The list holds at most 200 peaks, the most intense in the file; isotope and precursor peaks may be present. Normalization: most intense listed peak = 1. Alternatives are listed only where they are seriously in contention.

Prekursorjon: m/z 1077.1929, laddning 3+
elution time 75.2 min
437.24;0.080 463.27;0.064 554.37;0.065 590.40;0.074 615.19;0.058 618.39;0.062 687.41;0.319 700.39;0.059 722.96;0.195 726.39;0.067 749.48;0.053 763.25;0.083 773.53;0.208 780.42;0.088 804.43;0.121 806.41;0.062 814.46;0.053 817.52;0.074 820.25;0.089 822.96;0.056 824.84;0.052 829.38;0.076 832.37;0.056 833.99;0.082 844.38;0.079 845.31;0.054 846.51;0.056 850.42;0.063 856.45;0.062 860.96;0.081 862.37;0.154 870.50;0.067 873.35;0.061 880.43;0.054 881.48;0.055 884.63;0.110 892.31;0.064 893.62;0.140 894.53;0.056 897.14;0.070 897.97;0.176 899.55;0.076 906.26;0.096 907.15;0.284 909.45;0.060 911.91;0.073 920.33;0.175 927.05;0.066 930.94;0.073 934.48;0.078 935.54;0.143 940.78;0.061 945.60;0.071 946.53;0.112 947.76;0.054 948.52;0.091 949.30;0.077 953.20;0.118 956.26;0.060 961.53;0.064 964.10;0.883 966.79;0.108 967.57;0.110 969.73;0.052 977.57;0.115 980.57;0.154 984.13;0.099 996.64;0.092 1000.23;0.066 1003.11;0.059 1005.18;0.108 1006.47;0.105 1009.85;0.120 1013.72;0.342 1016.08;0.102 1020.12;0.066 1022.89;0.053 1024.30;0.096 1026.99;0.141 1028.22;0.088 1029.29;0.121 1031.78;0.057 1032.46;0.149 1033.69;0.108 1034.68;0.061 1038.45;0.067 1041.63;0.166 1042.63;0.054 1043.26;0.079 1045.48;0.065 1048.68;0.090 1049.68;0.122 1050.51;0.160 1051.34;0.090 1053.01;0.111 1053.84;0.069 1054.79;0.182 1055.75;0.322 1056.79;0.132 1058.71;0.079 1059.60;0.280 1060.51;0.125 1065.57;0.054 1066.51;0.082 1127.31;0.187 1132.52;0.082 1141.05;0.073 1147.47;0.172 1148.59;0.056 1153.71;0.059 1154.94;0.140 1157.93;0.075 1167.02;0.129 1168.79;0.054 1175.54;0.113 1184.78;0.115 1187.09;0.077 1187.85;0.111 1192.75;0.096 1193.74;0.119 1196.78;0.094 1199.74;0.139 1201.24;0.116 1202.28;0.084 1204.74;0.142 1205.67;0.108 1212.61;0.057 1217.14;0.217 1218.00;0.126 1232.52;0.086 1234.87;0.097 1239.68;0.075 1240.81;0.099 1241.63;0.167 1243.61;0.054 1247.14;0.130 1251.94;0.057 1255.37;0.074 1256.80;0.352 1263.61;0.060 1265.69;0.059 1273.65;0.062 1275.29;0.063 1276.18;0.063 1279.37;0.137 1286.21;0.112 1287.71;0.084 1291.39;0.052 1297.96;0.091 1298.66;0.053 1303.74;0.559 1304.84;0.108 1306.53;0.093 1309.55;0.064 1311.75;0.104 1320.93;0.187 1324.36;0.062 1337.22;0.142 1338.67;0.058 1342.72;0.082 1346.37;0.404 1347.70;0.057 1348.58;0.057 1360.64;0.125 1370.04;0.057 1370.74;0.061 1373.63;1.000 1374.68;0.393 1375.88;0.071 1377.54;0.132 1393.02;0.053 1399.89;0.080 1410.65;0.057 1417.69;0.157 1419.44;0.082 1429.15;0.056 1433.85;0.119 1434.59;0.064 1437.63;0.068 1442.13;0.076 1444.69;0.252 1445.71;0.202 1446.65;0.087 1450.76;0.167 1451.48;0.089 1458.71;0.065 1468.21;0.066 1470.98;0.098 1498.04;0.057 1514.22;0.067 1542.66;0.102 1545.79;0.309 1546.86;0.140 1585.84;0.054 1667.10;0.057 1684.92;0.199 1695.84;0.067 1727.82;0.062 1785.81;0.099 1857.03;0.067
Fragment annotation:
y6 618.39
y7 +W 804.43
y9 +DI 1032.46
y10 +D 1147.47
y12 +PE 1373.63
y12^2+ 687.41
y13 +A 1444.69
y13^2+ 722.96
y14 +T 1545.79
y14^2+ 773.53
y17^2+ +PAV 907.15
y18^2+ +G 935.54
y19^2+ +G 964.10
y20^2+ +V 1013.72
y23^2+ +VGA 1127.31
y24^2+ +D 1184.78
y26^2+ +GS 1256.80
y27^2+ +Q 1320.93
y28^2+ +L 1377.54
y29^2+ +L 1433.85
b5 590.40
b13 1303.74
b14 +G 1360.64
b15 +G 1417.69
b17 +PA 1585.84
b18 +V 1684.92
b19^2+ +T 893.62
b20 +A 1857.03
b27^2+ 1370.74
y8-H2O 899.55
b6-H2O 700.39
b14-H2O 1342.72
b18-H2O^2+ 833.99
b19-H2O^2+ 884.63
b9 or b21^2+ 977.57
b25-H2O^2+ or b12 1204.74
y10 isotope 1148.59
b13 isotope 1304.84
y12 isotope 1374.68
y13 isotope 1445.71
y14 isotope 1546.86
Sequence: AYELLQGSDVGAVGGPAVTAPEDDIWQQASGK [99%]
Modifications: none | Formula: C141H217N37O50 | Calculated monoisotopic mass: 3228.5575 Da | Explained intensity: 37% | Cleavages seen: 19 of 31 | Source protein: Glycosyltransferase, catalytic subunit of cellulose synthase and poly-beta-1,6-N-acetylglucosamine synthase (SAMN02745229_02888, A0A1M6A6H3) | Location: 100-131 | Neutral mass: 3228.557 Da

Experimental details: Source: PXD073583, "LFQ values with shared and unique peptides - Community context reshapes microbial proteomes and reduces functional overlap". Recorded for this sample: medium: YCFA medium. The protease used was trypsin. The spectra were recorded with CID fragmentation. Fragment tolerance: 0.5 m/z.